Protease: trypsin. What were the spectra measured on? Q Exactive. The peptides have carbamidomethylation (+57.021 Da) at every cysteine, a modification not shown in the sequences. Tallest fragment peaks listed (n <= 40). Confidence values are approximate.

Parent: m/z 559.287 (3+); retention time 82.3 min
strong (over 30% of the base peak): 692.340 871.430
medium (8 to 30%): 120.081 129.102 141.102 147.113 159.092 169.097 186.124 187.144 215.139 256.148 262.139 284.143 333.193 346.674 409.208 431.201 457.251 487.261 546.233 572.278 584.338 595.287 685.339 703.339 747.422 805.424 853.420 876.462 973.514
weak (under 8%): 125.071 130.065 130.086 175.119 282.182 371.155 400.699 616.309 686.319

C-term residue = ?
Lysine, written K.

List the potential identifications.
GKFPADSPALPWFDK (0.99)

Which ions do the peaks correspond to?
imm F = 120.081, y(1)-H2O = 129.102, y(1)-NH3 = 130.086, y(1) = 147.113, imm W = 159.092, b(2)-NH3 = 169.097, b(2) = 186.124, y(2) = 262.139, int(PAL) = 282.182, b(3) = 333.193, y(5)²⁺ = 346.674, int(PADS) = 371.155, b(8)²⁺ = 400.699, y(3) = 409.208, y(8)²⁺ = 487.261, int(PWFD) = 546.233, y(4) = 595.287, b(6) = 616.309, b(7)-NH3 = 686.319, y(5) = 692.340, b(7) = 703.339, y(6) = 805.424, b(9)-H2O = 853.420, b(9) = 871.430, y(7) = 876.462, y(8) = 973.514

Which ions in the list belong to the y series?
y1, y2, y3, y4, y5, y6, y7 and y8.

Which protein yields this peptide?
Uncharacterized protein (F7D13_13445, A0ABX6EJM7, Methylocystis rosea), residues 138 to 152; it is shared, with other genes numbering 1.

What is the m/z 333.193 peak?
m/z 333.193 is assigned as b(3), that is, the first 3 residues (GKF), charge 1+.

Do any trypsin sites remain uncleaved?
The peptide has 1, after K2.